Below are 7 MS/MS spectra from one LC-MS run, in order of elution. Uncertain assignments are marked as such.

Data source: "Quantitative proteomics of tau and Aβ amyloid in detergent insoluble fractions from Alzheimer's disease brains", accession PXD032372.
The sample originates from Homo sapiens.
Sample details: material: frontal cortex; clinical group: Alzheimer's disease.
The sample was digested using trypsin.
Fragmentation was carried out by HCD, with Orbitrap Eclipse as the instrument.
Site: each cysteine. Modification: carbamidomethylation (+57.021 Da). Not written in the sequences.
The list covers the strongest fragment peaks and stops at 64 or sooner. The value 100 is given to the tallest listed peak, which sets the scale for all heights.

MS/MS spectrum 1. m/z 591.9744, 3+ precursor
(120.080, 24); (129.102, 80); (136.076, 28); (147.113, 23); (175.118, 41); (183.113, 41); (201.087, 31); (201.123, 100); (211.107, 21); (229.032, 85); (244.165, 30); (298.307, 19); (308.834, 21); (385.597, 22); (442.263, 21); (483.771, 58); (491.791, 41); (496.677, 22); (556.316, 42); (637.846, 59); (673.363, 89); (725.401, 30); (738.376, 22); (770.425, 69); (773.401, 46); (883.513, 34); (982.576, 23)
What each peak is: 175.118 is y1; 770.425 is y6; 883.513 is y7; 442.263 is y7++; 982.576 is y8; 491.791 is y8++; 556.316 is y9++; 637.846 is y10++; 673.363 is y11++; 773.401 is y13++; 211.107 is b2-H2O; 201.123 is a2; 201.087 is internal AE; 136.076 is immonium Y
Match: EVAEAYEVLSDKHKR
Match probability: 0.99
Also possible: nothing close
Elemental formula: C77H124N22O26
Intensity explained: 57%
Stretches of unproven order: E1-V2, A3-E4, S10-K14

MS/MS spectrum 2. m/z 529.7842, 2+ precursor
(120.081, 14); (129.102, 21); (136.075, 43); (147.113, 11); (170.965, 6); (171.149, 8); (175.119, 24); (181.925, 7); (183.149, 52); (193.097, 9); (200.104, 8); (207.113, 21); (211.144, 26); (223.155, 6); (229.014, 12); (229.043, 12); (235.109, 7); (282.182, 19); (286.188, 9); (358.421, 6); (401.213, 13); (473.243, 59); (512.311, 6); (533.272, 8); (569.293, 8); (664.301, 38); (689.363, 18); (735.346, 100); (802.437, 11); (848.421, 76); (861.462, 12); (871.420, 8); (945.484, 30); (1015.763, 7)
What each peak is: 175.119 is y1; 533.272 is y4; 664.301 is y5; 735.346 is y6; 848.421 is y7; 945.484 is y8; 473.243 is y8++; 211.144 is b2; 183.149 is a2; 282.182 is internal PLA
Match: LPLAMQTER
Match probability: 0.99
Also possible: nothing close
Elemental formula: C45H79N13O14S
Intensity explained: 60%
Stretches of unproven order: Q6-E8

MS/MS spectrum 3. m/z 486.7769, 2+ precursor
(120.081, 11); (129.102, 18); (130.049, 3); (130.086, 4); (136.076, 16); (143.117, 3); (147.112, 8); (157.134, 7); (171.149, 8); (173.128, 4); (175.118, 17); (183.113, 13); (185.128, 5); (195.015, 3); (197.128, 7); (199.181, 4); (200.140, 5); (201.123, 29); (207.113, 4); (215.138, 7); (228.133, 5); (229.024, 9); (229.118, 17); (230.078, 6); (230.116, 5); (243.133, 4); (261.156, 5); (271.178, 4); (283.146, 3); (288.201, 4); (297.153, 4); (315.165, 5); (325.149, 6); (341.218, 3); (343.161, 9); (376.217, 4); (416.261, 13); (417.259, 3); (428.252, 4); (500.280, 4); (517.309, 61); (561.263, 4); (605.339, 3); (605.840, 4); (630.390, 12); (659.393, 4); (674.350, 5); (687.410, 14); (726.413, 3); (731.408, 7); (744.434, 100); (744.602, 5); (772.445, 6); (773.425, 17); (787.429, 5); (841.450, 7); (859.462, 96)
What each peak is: 175.118 is y1; 288.201 is y2; 416.261 is y4; 517.309 is y5; 630.390 is y6; 687.410 is y7; 744.434 is y8; 859.462 is y9; 229.118 is b2; 343.161 is b4; 271.178 is y2-NH3; 500.280 is y5-NH3; 841.450 is y9-H2O; 325.149 is b4-H2O; 201.123 is a2; 315.165 is a4; 157.134 is internal AL-CO; 185.128 is internal AL; 197.128 is internal IT-H2O; 215.138 is internal IT; 228.133 is internal GGI; 230.078 is internal DGG
Match: IDGGITGALR
Match probability: 0.99
Also possible: nothing close
Elemental formula: C41H73N13O14
Intensity explained: 67%
Stretches of unproven order: G7-A8

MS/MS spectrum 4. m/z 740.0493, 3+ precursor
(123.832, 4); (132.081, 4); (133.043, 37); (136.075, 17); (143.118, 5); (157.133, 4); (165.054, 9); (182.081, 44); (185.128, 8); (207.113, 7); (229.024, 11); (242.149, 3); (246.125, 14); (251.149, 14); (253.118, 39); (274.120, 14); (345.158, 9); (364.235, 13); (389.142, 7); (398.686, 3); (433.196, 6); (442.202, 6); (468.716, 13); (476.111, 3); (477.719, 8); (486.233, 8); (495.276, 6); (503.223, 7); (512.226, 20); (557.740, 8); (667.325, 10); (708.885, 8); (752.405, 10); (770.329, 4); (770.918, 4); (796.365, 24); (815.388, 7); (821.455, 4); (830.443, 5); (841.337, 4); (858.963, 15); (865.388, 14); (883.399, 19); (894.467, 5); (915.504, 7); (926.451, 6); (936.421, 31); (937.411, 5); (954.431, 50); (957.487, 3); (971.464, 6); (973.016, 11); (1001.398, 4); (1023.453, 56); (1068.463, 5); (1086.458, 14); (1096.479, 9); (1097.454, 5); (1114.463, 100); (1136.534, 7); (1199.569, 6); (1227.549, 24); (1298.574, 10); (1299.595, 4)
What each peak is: 708.885 is y14++; 752.405 is y15++; 830.443 is y17++; 858.963 is y18++; 915.504 is y19++; 973.016 is y20++; 274.120 is b2; 389.142 is b3; 821.455 is y17-H2O++; 667.325 is b13-NH3++; 246.125 is a2
Match: SWDLGGVSPPRPTPALGPGSNR
Match probability: 0.90
Also possible: nothing close
Elemental formula: C97H152N30O30
Intensity explained: 12%
Stretches of unproven order: S1-W2, G6-V7, P9-R22

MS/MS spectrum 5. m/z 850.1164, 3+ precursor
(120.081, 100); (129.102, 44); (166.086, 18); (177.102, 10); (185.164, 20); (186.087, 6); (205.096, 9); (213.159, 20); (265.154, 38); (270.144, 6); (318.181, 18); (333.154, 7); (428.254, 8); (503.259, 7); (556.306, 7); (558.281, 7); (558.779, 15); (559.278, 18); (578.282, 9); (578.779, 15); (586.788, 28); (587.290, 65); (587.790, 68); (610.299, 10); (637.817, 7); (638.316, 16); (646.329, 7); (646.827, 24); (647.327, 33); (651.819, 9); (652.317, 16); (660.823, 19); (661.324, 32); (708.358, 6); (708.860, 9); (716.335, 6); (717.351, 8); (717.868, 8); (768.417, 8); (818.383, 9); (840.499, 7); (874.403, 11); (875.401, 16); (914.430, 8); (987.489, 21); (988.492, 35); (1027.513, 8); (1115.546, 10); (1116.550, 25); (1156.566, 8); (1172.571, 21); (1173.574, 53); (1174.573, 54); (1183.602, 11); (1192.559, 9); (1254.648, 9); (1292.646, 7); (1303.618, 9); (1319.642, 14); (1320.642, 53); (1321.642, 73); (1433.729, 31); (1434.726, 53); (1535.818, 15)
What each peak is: 914.430 is y7; 1027.513 is y8; 1183.602 is y10; 1254.648 is y11; 1535.818 is y14; 768.417 is y14++; 129.102 is y1-H2O; 270.144 is b3-H2O
Match: LSSLQDVQAAPALAGVLWDHLSEK
Match probability: 0.60
Also possible: nothing close

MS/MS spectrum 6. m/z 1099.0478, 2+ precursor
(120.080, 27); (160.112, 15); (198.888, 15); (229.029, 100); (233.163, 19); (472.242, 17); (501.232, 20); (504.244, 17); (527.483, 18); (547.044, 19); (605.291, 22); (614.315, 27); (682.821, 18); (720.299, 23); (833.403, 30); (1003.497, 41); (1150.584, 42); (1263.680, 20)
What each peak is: 1003.497 is y9; 1150.584 is y10; 1263.680 is y11; 504.244 is b4; 605.291 is b5; 833.403 is b7; 233.163 is a2; 120.080 is immonium F
Match: FLQDTLDTLFGILDENSQK
Match probability: 0.90
Also possible: nothing close
Elemental formula: C98H153N23O34
Intensity explained: 44%
Stretches of unproven order: F1-D4, L6-D7, G11-K19

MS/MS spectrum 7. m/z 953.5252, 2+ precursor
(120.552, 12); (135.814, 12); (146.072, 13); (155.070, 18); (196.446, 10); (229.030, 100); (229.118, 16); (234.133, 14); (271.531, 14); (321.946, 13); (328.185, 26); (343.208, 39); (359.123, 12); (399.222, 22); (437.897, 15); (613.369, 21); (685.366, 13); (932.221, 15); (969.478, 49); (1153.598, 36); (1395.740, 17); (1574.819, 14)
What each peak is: 343.208 is y3; 969.478 is y8; 1153.598 is y10; 229.118 is b2; 328.185 is b3; 399.222 is b4
Match: DLVALQLALPDWLDPAR
Match probability: 0.90
Also possible: nothing close
Elemental formula: C88H140N22O25
Intensity explained: 37%
Stretches of unproven order: D1-L2, L5-L7, A8-L9, P10-D14, P15-R17